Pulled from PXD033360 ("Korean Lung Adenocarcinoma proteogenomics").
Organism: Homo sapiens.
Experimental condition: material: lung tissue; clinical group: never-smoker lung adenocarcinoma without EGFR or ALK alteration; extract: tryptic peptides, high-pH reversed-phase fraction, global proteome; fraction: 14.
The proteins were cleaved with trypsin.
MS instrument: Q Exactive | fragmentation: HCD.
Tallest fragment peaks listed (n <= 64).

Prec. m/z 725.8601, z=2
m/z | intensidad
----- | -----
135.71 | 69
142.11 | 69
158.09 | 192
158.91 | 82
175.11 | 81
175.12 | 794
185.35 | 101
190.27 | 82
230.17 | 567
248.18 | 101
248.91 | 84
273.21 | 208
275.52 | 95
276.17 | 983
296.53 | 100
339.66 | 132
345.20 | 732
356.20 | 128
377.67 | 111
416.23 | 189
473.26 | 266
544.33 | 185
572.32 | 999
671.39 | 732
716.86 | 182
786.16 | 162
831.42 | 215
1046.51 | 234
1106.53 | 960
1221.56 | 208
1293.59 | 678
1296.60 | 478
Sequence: [+229.1629]-DAGVVC[+57.0215]TNETR
Certainty: 99%
Modified residues: a TMT 6/10/11-plex tag on the N-terminus and carbamidomethylation on C6
Chemical formula: C55[13C]4H100N17[15N]O22S
Share of listed intensity explained: 71%
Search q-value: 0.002
Source protein: Galectin-3-binding protein (LGALS3BP, Q08380)
Taxon: Homo sapiens
Order not shown by the fragments: T7-N8
Assignments:
y_1 +R	175.12
y_2 +T	276.17
y_10	1106.53
b_1 +[+229.1629]-D	345.20
b_2 +A	416.23
b_3 +G	473.26
b_4 +V	572.32
b_5 +V	671.39
b_6 +C[+57.0215]	831.42
b_8 +TN	1046.51
y_1-NH3	158.09
a_4	544.33
p-H2O++	716.86
intact tag	230.17